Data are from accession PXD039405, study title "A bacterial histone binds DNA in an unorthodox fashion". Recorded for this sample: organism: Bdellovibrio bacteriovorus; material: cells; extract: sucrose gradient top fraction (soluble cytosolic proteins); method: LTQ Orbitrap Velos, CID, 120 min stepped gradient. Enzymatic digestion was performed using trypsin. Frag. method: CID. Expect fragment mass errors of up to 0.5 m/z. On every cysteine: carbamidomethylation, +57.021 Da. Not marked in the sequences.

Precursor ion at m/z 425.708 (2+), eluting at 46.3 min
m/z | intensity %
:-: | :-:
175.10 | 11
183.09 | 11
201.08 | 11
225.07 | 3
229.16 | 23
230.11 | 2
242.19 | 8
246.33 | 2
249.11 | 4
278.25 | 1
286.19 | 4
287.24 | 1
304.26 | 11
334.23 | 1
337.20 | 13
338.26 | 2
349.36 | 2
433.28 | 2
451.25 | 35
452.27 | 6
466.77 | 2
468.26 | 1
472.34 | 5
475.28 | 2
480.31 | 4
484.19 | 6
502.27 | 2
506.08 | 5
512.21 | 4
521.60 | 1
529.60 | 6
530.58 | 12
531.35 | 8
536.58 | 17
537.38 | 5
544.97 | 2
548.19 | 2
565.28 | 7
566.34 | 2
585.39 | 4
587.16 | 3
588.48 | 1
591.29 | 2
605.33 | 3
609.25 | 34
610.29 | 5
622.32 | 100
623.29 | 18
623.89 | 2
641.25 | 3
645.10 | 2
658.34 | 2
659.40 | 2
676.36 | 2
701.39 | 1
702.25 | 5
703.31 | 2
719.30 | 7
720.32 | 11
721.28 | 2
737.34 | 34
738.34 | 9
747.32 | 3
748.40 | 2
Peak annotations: 175.10 (y1), 304.26 (y2), 451.25 (y3), 565.28 (y4), 622.32 (y5), 737.34 (y6), 229.16 (b2), 676.36 (b6), 605.33 (y5-NH3), 719.30 (y6-H2O), 720.32 (y6-NH3), 658.34 (b6-H2O), 201.08 (a2), 452.27 (y3 13C), 566.34 (y4 13C), 623.29 (y5 13C), 721.28 (y6-NH3 13C), 738.34 (y6 13C)
Likeliest peptide: LDGNFER - 0.99
Theoretical neutral mass: 849.3981 Da; Share of listed intensity explained: 58%; Bond coverage: 6 of 6; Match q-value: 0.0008